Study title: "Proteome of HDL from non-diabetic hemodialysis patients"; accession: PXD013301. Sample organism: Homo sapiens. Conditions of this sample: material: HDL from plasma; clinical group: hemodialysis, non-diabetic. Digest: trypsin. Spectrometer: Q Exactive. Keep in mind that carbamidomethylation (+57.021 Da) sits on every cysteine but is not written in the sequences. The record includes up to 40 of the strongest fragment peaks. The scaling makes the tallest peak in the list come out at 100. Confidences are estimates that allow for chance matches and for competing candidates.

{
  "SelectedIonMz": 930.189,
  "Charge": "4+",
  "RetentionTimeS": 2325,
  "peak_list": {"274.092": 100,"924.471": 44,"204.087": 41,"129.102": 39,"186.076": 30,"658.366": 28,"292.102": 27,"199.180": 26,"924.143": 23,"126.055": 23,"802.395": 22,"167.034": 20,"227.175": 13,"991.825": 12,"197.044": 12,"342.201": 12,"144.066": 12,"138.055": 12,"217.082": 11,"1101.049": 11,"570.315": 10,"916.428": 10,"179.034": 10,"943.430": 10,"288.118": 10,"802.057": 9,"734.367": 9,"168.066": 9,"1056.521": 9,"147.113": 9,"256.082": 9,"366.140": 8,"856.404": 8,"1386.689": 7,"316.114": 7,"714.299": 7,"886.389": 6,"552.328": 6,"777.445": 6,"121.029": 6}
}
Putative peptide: unknown